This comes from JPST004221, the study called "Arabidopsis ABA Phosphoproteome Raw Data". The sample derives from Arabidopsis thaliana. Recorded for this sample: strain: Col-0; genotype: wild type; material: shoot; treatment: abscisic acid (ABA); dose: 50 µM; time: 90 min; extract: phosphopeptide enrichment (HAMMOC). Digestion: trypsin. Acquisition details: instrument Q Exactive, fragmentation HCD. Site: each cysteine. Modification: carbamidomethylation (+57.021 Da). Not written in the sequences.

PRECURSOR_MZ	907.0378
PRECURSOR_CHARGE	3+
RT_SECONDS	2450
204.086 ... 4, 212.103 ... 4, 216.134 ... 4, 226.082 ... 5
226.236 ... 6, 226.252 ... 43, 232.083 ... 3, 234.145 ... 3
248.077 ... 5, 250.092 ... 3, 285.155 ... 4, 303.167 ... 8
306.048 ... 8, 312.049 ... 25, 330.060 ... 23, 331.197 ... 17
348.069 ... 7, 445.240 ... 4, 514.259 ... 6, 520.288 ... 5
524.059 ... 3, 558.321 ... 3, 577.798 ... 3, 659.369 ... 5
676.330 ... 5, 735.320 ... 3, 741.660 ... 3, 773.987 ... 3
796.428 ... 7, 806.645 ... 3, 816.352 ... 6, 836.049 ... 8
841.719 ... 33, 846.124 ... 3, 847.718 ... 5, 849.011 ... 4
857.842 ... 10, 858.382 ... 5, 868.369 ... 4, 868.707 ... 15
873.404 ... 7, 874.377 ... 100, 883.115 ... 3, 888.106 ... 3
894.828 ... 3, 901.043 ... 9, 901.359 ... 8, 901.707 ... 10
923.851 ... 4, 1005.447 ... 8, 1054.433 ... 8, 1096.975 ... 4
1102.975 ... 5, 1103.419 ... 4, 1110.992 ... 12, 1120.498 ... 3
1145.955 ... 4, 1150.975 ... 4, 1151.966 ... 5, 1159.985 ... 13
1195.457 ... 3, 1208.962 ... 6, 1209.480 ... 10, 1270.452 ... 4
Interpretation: SSKPNPFDS[+79.9663]DDES[+79.9663]DNKHTLNPSK, 0.90
Calculated monoisotopic mass: 2718.0848 Da | Mass error: +2.5 ppm | Share of listed intensity explained: 43% | Bond coverage: 11 of 22 | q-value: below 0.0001 | Measured neutral mass: 2718.092 Da
Assigned peaks:
y2: 234.145
y3: 331.197
y4: 445.240
y5: 558.321
y6: 659.369
y7: 796.428
y15 2+: 923.851
y18 2+: 1103.419
y20 2+: 1208.962
y21 3+: 849.011
b3: 303.167
b5: 514.259
b8: 873.404
b11: 1270.452
y2-H2O: 216.134
y12-H3PO4 2+: 676.330
y18-H3PO4 2+: 1054.433
y20-H3PO4 2+: 1159.985
b3-H2O: 285.155
b20-H3PO4 2+: 1145.955
precursor-H3PO4 3+: 874.377
precursor-H2O 3+: 901.043
precursor-NH3 3+: 901.359
int(PN): 212.103